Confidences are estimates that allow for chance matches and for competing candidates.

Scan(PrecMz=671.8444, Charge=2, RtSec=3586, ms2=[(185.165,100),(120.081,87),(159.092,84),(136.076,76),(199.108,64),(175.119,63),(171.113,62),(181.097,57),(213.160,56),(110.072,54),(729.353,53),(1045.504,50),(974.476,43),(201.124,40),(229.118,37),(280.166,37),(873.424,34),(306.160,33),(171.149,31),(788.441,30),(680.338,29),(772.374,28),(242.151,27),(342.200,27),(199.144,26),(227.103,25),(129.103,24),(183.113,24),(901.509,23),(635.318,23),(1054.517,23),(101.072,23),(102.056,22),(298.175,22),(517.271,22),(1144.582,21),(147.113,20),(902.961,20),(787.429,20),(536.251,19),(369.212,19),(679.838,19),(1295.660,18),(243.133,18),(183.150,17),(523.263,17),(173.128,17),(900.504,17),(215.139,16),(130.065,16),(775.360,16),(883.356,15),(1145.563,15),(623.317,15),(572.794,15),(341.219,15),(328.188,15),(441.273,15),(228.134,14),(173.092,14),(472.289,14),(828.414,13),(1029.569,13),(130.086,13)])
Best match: PTVATTHVTEMR
P(correct): 99%
Lower-ranked matches: none in contention
Modified residues: none; Chemical formula: C56H95N17O19S; Mass error: +2.4 ppm; Intensity explained: 37%; Bonds covered: 10 of 11; Termini: one end was not made by the enzyme; Order taken from the database: T9-E10
Assignments: imm E at 102.056 | imm H at 110.072 | a2 at 171.113 | y1 at 175.119 | b2-H2O at 181.097 | b2 at 199.108 | b3-H2O at 280.166 | b3 at 298.175 | y2 at 306.160 | a4 at 341.219 | b4 at 369.212 | y9^2 at 523.263 | y4 at 536.251 | y10^2 at 572.794 | y11^2 at 623.317 | y5 at 635.318 | y6 at 772.374 | y7 at 873.424 | y8 at 974.476 | y9 at 1045.504 | y10 at 1144.582

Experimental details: The protein sample was treated with trypsin for digestion. The method of fragmentation was HCD.